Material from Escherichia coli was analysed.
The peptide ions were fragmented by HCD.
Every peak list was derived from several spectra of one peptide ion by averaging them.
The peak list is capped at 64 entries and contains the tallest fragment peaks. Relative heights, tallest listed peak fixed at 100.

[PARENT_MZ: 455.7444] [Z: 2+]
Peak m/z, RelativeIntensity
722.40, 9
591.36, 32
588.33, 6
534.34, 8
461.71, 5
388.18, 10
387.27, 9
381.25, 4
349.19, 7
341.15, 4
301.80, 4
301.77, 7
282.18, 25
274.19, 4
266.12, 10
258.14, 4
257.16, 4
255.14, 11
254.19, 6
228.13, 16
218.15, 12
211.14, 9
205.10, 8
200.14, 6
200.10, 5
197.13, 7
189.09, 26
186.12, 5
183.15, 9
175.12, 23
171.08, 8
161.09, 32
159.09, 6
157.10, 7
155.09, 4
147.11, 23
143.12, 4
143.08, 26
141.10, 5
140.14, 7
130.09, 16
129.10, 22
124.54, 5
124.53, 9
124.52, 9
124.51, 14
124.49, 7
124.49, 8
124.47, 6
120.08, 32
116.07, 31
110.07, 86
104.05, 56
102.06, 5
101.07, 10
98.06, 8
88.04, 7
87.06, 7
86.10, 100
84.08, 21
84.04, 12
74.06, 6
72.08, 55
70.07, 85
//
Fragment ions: 86.10 immonium L/I, 104.05 immonium M, 72.08 immonium V, 120.08 immonium F, 591.36 y5, 161.09 a2, 189.09 b2, 175.12 y1, 722.40 y6, 387.27 y3, 534.34 y4, 171.08 b2-H2O, 74.06 immonium T, 274.19 y2, 257.16 y2-NH3
Possible sequences:
#1 STMGFLVR: very high
Mods: none
Elemental formula: C40H67N11O11S
Theoretical neutral mass: 909.4742 Da
Explained intensity: 39%
Cleavages seen: 6 of 7
Protein match: Thiosulfate-binding protein (cysP, P16700)
Location: 120-127